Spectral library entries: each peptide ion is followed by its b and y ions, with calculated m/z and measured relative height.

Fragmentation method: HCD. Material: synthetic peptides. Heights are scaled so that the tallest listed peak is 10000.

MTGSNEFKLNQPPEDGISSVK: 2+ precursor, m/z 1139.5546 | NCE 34
* 147.113|669 <y1>
* 246.181|273 <y2>
* 333.213|335 <y3>
* 420.245|1229 <y4>
* 590.351|1439 <y6>
* 705.378|375 <y7>
* 931.473|1186 <y9>
* 1028.526|10000 <y10>
* 1156.584|510 <y11>
* 1270.627|1464 <y12>
* 1383.711|1372 <y13>

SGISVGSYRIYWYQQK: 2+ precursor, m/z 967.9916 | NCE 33
* 145.061|1895 <b2>
* 147.113|2651 <y1>
* 258.145|7227 <b3>
* 275.171|5317 <y2>
* 345.177|3025 <b4>
* 403.230|8276 <y3>
* 501.267|3293 <b6>
* 566.293|10000 <y4>
* 588.299|1077 <b7>
* 839.423|1964 <y13(2+)>
* 907.463|4668 <b9>
* 1028.520|5151 <y7>

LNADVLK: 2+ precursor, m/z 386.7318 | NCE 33
* 147.113|10000 <y1>
* 228.134|2561 <b2>
* 260.197|8960 <y2>
* 299.171|262 <b3>
* 359.265|3691 <y3>
* 414.198|624 <b4>
* 474.292|2340 <y4>
* 513.267|551 <b5>
* 545.329|7524 <y5>
* 659.372|7441 <y6>

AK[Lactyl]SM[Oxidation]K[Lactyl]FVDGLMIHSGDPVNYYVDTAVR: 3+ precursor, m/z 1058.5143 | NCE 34
* 175.119|2517 <y1>
* 272.160|3503 <b2>
* 274.187|385 <y2>
* 345.224|443 <y3>
* 359.193|1366 <b3>
* 446.272|4219 <y4>
* 561.299|969 <y5>
* 660.367|878 <y6>
* 823.431|1285 <y7>
* 846.902|1655 <y15(2+)>
* 903.444|382 <y16(2+)>
* 986.494|1456 <y8>
* 1054.017|966 <y19(2+)>
* 1100.537|1927 <y9>
* 1161.065|790 <y21(2+)>
* 1199.605|495 <y10>
* 1234.599|820 <y22(2+)>
* 1296.658|10000 <y11>
* 1334.657|505 <y23(2+)>
* 1411.685|779 <y12>
* 1468.707|1832 <y13>
* 1555.739|3301 <y14>
* 1692.798|2380 <y15>
* 1805.882|721 <y16>

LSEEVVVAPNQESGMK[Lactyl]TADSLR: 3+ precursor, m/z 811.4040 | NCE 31
* 175.119|10000 <y1>
* 201.123|2274 <b2>
* 288.203|1274 <y2>
* 330.166|4319 <b3>
* 375.235|5352 <y3>
* 431.735|606 <y7(2+)>
* 459.209|2678 <b4>
* 490.262|2605 <y4>
* 558.277|3242 <b5>
* 561.299|2910 <y5>
* 657.345|4043 <b6>
* 662.347|6978 <y6>
* 697.833|2374 <y12(2+)>
* 756.414|475 <b7>
* 803.380|5146 <y14(2+)>
* 827.451|558 <b8>
* 838.899|4463 <y15(2+)>
* 862.463|3823 <y7>
* 924.504|133 <b9>
* 937.967|757 <y17(2+)>
* 993.503|1871 <y8>
* 1050.525|2642 <y9>
* 1137.557|3843 <y10>
* 1266.599|1237 <y11>
* 1394.658|1315 <y12>
* 1605.754|129 <y14>

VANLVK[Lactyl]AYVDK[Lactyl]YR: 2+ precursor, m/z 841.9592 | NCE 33
* 171.113|1506 <b2>
* 175.119|2742 <y1>
* 285.156|6553 <b3>
* 338.182|510 <y2>
* 398.240|3552 <b4>
* 538.298|2659 <y3>
* 653.325|1268 <y4>
* 752.394|1689 <y5>
* 915.457|3245 <y6>
* 986.494|7295 <y7>
* 1186.610|10000 <y8>
* 1285.679|4475 <y9>
* 1398.763|603 <y10>

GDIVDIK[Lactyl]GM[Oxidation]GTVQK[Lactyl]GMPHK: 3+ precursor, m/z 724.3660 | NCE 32
* 147.113|2576 <y1>
* 173.056|1372 <b2>
* 191.116|66 <y3(2+)>
* 284.172|1376 <y2>
* 286.140|10000 <b3>
* 381.224|7632 <y3>
* 385.205|1954 <y6(2+)>
* 385.208|1954 <b4>
* 449.234|909 <y7(2+)>
* 498.768|139 <y8(2+)>
* 500.235|1075 <b5>
* 512.265|1904 <y4>
* 549.292|224 <y9(2+)>
* 569.286|3823 <y5>
* 577.803|729 <y10(2+)>
* 588.284|110 <b11(2+)>
* 613.319|1069 <b6>
* 637.818|141 <b12(2+)>
* 651.321|696 <y11(2+)>
* 679.831|1769 <y12(2+)>
* 769.403|3088 <y6>
* 779.889|3474 <y13(2+)>
* 801.906|89 <b14(2+)>
* 813.435|204 <b7>
* 830.417|393 <b15(2+)>
* 836.431|963 <y14(2+)>
* 870.457|87 <b8>
* 893.945|1092 <y15(2+)>
* 897.461|1616 <y7>
* 943.479|1236 <y16(2+)>
* 944.463|756 <b17(2+)>
* 996.530|1366 <y8>
* 1017.492|109 <b9>
* 1097.577|977 <y9>
* 1154.599|2316 <y10>
* 1175.561|112 <b11>
* 1274.630|78 <b12>
* 1301.634|302 <y11>
* 1358.656|1505 <y12>

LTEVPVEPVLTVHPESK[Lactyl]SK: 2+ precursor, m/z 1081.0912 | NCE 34
* 147.113|442 <y1>
* 215.139|2365 <b2>
* 234.145|413 <y2>
* 344.182|4827 <b3>
* 443.250|970 <b4>
* 521.293|654 <y4>
* 540.303|842 <b5>
* 542.785|333 <y9(2+)>
* 650.336|439 <y5>
* 697.388|1100 <y12(2+)>
* 747.388|6904 <y6>
* 761.909|551 <y13(2+)>
* 859.970|2296 <y15(2+)>
* 884.447|4021 <y7>
* 983.516|1274 <y8>
* 1084.563|2661 <y9>
* 1197.647|1959 <y10>
* 1393.769|10000 <y12>
* 1522.811|1819 <y13>
* 1621.880|610 <y14>
* 1718.932|7949 <y15>

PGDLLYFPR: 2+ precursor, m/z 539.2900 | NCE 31
* 155.081|3391 <b2>
* 175.119|10000 <y1>
* 270.108|9390 <b3>
* 272.172|6387 <y2>
* 383.193|5737 <b4>
* 404.739|313 <y6(2+)>
* 419.240|1744 <y3>
* 462.253|590 <y7(2+)>
* 582.303|8286 <y4>
* 659.340|650 <b6>
* 695.388|5327 <y5>
* 806.408|48 <b7>
* 808.472|3040 <y6>
* 923.499|3247 <y7>
* 980.520|7407 <y8>

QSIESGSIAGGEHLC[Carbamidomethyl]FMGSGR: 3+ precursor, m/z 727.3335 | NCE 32
* 160.090|709 <y3(2+)>
* 175.119|10000 <y1>
* 216.098|1296 <b2>
* 232.140|807 <y2>
* 254.121|410 <y5(2+)>
* 376.194|1783 <y4>
* 507.234|1056 <y5>
* 532.742|1515 <y9(2+)>
* 625.774|385 <y11(2+)>
* 627.291|69 <b13(2+)>
* 654.285|3855 <y12(2+)>
* 689.803|5352 <y13(2+)>
* 746.345|461 <y14(2+)>
* 789.861|1292 <y15(2+)>
* 814.333|1658 <y7>
* 818.372|2798 <y16(2+)>
* 861.888|3665 <y17(2+)>
* 926.409|2727 <y18(2+)>
* 927.418|1533 <y8>
* 982.951|1056 <y19(2+)>
* 1064.476|705 <y9>
* 1250.541|172 <y11>
* 1307.562|1708 <y12>